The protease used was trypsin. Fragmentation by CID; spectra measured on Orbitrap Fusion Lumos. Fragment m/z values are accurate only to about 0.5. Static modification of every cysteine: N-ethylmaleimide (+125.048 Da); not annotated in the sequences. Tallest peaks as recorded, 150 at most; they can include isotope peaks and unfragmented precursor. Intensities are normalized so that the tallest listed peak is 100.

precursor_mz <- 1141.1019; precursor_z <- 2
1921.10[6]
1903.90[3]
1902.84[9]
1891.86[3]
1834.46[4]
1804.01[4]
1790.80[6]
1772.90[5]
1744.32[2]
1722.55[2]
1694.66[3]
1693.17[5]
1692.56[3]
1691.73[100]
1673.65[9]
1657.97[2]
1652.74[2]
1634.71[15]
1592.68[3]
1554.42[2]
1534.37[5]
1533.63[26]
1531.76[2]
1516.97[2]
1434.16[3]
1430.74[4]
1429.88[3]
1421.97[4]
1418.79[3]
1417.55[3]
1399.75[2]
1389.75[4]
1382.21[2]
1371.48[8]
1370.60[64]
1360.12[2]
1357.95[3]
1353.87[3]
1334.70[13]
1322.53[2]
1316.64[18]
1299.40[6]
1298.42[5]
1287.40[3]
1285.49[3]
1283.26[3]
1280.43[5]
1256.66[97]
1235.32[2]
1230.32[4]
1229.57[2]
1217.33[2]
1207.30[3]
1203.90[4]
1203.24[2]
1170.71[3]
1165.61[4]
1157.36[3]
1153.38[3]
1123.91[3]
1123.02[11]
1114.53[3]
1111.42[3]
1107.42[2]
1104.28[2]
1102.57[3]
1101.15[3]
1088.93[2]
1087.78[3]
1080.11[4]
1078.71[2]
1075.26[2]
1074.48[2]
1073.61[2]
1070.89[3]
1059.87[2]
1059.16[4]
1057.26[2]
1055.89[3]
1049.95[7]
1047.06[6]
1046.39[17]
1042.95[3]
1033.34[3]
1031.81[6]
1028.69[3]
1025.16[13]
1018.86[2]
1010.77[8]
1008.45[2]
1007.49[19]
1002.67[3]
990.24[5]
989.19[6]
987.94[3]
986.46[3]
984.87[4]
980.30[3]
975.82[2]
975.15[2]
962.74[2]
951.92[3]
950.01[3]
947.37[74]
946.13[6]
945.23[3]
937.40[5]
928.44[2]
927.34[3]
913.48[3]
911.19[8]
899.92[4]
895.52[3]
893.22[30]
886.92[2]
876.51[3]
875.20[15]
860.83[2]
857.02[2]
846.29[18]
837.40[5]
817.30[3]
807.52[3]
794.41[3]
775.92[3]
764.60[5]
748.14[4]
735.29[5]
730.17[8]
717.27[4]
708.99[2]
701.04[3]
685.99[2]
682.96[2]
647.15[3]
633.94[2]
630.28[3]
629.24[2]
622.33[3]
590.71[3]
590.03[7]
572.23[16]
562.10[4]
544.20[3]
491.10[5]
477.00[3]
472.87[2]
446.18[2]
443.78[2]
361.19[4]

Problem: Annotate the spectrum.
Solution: 361.19 -> y3; 717.27 -> y6; 846.29 -> y7; 947.37 -> y8; 1046.39 -> y9; 1256.66 -> y11; 1370.60 -> y12; 1533.63 -> y13; 1634.71 -> y14; 1691.73 -> y15; 1790.80 -> y16; 1891.86 -> y17; 1010.77 -> y18^2+; 491.10 -> b4; 590.03 -> b5; 647.15 -> b6; 748.14 -> b7; 911.19 -> b8; 1025.16 -> b9; 1334.70 -> b12; 1673.65 -> y15-H2O; 572.23 -> b5-H2O; 730.17 -> b7-H2O; 893.22 -> b8-H2O; 1007.49 -> b9-H2O; 1316.64 -> b12-H2O; 1417.55 -> b13-H2O; 1902.84 -> b17-H2O; 1371.48 -> y12 M+1; 1692.56 -> y15 M+1

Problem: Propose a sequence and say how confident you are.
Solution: FIETVGTYNPLVTEEQVTLK
Conf.: 0.99

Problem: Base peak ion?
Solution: The ion y15 accounts for m/z 1691.73: the last 15 residues (GTYNPLVTEEQVTLK), charge 1+.

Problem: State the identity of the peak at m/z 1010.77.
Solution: Identity of m/z 1010.77: y18^2+ - the last 18 residues (ETVGTYNPLVTEEQVTLK), charge 2+.